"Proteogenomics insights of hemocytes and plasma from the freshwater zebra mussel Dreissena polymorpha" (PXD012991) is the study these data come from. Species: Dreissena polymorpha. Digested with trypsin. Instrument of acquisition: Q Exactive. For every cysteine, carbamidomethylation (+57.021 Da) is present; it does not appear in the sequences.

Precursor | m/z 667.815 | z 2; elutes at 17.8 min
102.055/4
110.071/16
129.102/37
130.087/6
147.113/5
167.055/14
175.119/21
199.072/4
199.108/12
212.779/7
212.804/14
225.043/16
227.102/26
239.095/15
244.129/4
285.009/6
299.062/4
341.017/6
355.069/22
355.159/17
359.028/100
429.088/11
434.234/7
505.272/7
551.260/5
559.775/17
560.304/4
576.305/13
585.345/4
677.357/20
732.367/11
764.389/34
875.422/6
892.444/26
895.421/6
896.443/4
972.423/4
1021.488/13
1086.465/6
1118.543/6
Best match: ESPEQSTAATASR, very high
Molecular formula: C52H87N17O24 | Calculated monoisotopic mass: 1333.6110 Da | Matched intensity: 36% | Backbone bonds with an ion: 9 of 12 | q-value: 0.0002 | Taxon: Dreissena polymorpha | Neutral mass: 1333.615 Da
Marked peaks: {"102.055": "a1", "175.119": "y1", "199.072": "b2-H2O", "244.129": "internal-TAA", "355.159": "internal-PEQ", "434.234": "y4", "505.272": "y5", "551.260": "y11-NH3 2+", "559.775": "y11 2+", "576.305": "y6", "677.357": "y7", "764.389": "y8", "875.422": "y9-NH3", "892.444": "y9", "1021.488": "y10", "1118.543": "y11"}